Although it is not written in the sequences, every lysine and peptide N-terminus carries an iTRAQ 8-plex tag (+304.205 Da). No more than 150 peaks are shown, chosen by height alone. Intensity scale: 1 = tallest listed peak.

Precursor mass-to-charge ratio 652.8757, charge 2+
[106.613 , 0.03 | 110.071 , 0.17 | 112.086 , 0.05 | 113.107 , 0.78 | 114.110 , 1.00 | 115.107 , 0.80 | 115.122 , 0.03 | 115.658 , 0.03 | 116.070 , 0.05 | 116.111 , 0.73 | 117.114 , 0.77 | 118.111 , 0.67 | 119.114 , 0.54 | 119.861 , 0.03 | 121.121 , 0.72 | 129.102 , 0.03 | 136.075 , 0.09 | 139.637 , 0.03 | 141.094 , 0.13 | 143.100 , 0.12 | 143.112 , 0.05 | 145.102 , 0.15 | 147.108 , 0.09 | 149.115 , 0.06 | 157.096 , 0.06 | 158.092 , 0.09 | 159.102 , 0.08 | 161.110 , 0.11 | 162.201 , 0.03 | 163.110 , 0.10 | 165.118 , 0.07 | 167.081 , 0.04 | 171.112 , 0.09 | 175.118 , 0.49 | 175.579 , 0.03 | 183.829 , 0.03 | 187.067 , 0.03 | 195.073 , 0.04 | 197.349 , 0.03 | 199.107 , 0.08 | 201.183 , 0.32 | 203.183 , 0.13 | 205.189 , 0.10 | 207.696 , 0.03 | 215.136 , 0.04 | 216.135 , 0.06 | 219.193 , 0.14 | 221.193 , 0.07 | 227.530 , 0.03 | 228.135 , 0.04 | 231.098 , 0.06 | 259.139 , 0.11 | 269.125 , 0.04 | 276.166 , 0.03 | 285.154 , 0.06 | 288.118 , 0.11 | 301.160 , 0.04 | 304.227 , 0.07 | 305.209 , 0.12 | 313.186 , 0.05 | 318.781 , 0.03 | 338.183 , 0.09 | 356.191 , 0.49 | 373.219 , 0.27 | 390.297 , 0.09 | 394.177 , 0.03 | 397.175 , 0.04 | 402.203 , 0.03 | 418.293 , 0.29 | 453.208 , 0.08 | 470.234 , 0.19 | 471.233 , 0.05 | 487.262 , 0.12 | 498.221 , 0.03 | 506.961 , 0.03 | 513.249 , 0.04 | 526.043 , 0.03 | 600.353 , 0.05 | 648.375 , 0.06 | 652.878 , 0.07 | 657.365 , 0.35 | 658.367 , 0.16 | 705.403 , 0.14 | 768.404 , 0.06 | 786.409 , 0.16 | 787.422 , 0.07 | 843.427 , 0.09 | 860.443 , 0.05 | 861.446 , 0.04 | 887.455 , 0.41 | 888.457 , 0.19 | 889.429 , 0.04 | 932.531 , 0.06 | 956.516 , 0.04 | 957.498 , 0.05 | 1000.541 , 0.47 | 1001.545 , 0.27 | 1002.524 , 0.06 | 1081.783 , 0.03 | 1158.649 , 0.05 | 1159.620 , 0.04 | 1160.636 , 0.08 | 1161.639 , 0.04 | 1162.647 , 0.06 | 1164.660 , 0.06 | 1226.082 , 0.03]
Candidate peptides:
#1 ITEGLNPTR	0.99
Theoretical neutral mass: 1303.7403 Da; Precursor mass error: -2.6 ppm; Bonds covered: 8 of 8; Source protein: Photosystem I assembly protein Ycf4 (ycf4, A0T0A2); Protein positions: 129-137; Organism: Phaeodactylum tricornutum; Residues whose order the peaks leave open: none
Annotated peaks: 112.086 = imm. R-NH3, 113.107 = reporter ion, 114.110 = reporter ion, 115.107 = reporter ion, 115.122 = reporter ion, 116.111 = reporter ion, 117.114 = reporter ion, 118.111 = reporter ion, 119.114 = reporter ion, 121.121 = reporter ion, 158.092 = y(1)-NH3, 171.112 = internal GL, 175.118 = y(1), 199.107 = internal PT, 228.135 = internal LN, 231.098 = internal TE, 259.139 = y(2)-NH3, 276.166 = y(2), 285.154 = internal GLN, 288.118 = internal TEG, 305.209 = intact tag, 356.191 = y(3)-NH3, 373.219 = y(3), 390.297 = a(1), 418.293 = b(1), 470.234 = y(4)-NH3, 471.233 = y(4)-NH3 isotope, 487.262 = y(4), 600.353 = y(5), 648.375 = b(3), 652.878 = p^2+, 657.365 = y(6), 658.367 = y(6) isotope, 705.403 = b(4), 768.404 = y(7)-H2O, 786.409 = y(7), 887.455 = y(8), 888.457 = y(8) isotope, 932.531 = b(6)

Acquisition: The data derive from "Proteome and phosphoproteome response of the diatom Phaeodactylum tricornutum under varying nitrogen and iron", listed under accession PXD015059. Organism(s): Phaeodactylum tricornutum. Protease: trypsin. The spectra were recorded on LTQ Orbitrap Velos.